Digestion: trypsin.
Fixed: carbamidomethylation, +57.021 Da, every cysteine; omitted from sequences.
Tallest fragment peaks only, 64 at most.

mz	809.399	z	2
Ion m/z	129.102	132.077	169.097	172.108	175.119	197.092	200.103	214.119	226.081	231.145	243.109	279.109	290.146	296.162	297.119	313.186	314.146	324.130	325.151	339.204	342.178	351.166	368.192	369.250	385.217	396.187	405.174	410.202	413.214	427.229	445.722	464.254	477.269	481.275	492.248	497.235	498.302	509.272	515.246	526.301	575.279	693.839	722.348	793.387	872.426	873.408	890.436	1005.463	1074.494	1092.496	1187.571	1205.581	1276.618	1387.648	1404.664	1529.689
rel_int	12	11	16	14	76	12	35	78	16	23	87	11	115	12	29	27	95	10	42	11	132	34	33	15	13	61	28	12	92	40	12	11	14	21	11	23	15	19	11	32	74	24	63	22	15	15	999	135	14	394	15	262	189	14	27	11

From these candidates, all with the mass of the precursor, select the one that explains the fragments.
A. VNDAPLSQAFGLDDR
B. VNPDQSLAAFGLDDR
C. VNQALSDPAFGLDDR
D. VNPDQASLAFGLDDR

Candidate C, VNQALSDPAFGLDDR. Counting the matched b and y ions gives 9 for A, 8 for B, 17 for C and 8 for D.

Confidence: 0.99
Annotated peaks: 169.097 [int(PA)], 172.108 [int(QA-CO)], 175.119 [y1], 197.092 [b2-NH3], 200.103 [int(QA)], 214.119 [b2], 243.109 [int(NQ)], 290.146 [y2], 313.186 [int(QAL)], 314.146 [int(NQA)], 325.151 [b3-NH3], 342.178 [b3], 385.217 [a4], 396.187 [b4-NH3], 405.174 [y3], 413.214 [b4], 427.229 [int(NQAL)], 445.722 [y8^2], 498.302 [a5], 509.272 [b5-NH3], 526.301 [b5], 575.279 [y5], 693.839 [y13-H2O^2], 722.348 [y6], 793.387 [y7], 872.426 [y8-H2O], 873.408 [y8-NH3], 890.436 [y8], 1005.463 [y9], 1074.494 [y10-H2O], 1092.496 [y10], 1187.571 [y11-H2O], 1205.581 [y11], 1276.618 [y12], 1387.648 [y13-NH3], 1404.664 [y13]